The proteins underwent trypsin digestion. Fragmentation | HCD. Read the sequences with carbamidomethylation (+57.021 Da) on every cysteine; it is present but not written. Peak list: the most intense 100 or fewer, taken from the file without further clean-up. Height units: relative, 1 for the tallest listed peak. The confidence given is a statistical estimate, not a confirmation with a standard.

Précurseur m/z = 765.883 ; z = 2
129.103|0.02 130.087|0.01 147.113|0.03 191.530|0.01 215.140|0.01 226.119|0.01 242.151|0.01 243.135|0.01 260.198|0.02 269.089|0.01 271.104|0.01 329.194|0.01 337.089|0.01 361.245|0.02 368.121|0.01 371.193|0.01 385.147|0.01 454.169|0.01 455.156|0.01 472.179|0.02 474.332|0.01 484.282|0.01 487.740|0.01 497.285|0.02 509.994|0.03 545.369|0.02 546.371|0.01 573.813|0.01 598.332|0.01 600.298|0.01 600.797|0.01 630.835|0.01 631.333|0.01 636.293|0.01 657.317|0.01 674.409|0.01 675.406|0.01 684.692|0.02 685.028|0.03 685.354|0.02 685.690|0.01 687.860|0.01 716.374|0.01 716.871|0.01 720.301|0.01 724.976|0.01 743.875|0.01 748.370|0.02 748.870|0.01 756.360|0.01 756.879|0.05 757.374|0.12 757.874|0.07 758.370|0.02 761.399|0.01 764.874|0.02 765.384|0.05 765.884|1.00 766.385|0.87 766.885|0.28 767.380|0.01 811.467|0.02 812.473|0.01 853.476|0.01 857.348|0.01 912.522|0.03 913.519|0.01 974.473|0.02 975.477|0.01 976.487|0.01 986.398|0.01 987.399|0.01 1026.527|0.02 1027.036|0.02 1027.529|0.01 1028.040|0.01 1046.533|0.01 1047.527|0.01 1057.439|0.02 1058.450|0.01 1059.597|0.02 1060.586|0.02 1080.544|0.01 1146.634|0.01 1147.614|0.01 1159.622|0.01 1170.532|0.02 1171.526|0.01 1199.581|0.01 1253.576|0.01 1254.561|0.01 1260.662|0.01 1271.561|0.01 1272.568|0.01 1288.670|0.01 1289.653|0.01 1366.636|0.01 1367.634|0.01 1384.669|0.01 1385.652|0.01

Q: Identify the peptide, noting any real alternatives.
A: (ac)-GGNNSFTHEALTLK
P(correct): 99%
Alternatives: -

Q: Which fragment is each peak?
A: y1-H2O+ = 129.103; y1-NH3+ = 130.087; y1+ = 147.113; internal LT = 215.140; y2+ = 260.198; b3+ = 271.104; y3+ = 361.245; b4-NH3+ = 368.121; b4+ = 385.147; b5-H2O+ = 454.169; b5-NH3+ = 455.156; b5+ = 472.179; y4+ = 474.332; y5+ = 545.369; y5+ isotope = 546.371; y10++ = 573.813; y11++ = 630.835; y11++ isotope = 631.333; b12++ = 636.293; y6+ = 674.409; y12++ = 687.860; y13++ = 716.374; b7+ = 720.301; precursor-H2O++ = 756.879; precursor-NH3++ = 757.374; precursor-NH3++ isotope = 757.874; precursor-NH3++ 2nd isotope = 758.370; precursor++ = 765.884; precursor++ isotope = 766.385; precursor++ 2nd isotope = 766.885; y7+ = 811.467; y7+ isotope = 812.473; b8+ = 857.348; y8+ = 912.522; y8+ isotope = 913.519; b9+ = 986.398; b9+ isotope = 987.399; b10+ = 1057.439; b10+ isotope = 1058.450; y9+ = 1059.597; y10+ = 1146.634; b11+ = 1170.532; b11+ isotope = 1171.526; b12-H2O+ = 1253.576; b12-NH3+ = 1254.561; y11+ = 1260.662; b12+ = 1271.561; b12+ isotope = 1272.568; b13-H2O+ = 1366.636; b13-H2O+ isotope = 1367.634; b13+ = 1384.669

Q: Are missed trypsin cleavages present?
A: No missed sites.